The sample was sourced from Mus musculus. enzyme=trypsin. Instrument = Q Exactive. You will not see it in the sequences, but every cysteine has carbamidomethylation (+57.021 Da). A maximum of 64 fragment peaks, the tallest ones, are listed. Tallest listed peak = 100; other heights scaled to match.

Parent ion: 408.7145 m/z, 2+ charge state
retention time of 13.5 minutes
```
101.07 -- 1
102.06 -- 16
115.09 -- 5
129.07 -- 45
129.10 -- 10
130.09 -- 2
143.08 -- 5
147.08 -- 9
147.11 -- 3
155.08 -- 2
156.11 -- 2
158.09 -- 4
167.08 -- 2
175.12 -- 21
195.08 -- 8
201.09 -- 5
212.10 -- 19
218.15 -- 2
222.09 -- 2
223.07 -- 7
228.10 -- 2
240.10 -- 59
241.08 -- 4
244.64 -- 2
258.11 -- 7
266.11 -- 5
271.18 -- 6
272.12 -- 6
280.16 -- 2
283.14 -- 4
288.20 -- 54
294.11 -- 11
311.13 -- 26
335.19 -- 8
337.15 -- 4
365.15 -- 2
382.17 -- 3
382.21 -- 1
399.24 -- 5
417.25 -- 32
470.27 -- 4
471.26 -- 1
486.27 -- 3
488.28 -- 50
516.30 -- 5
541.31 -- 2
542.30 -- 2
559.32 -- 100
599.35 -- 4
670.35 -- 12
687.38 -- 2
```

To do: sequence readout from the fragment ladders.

The precursor appears at m/z 408.7145 with charge 2+; its neutral mass is 815.414 Da.

Stepping through the y ions from the C-terminus, beginning from water plus a proton (19.018):
y1 175.12: +156.10 = R
y2 288.20: +113.08 = L/I
y3 417.25: +129.05 = E
y4 488.28: +71.03 = A
y5 559.32: +71.04 = A
y6 687.38: +128.06 = Q
What is left from the last y ion to MH+: 129.04 = E

Peptide match EQAAELR; calc. mass 815.414 Da. Note that the steps do not separate L from I.

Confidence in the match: very strong
Assigned peaks: Imm-Q at 101.07, a1 at 102.06, AA-CO internal at 115.09, AA internal at 143.08, y1-NH3 at 158.09, y1 at 175.12, AE internal at 201.09, b2-H2O at 240.10, b2-NH3 at 241.08, y4++ at 244.64, b2 at 258.11, y2-NH3 at 271.18, AAE internal at 272.12, y5++ at 280.16, y2 at 288.20, b3-H2O at 311.13, y6-H2O++ at 335.19, y3-H2O at 399.24, y3 at 417.25, y4-H2O at 470.27, y4 at 488.28, y5-H2O at 541.31, y5-NH3 at 542.30, y5 at 559.32, y6-NH3 at 670.35, y6 at 687.38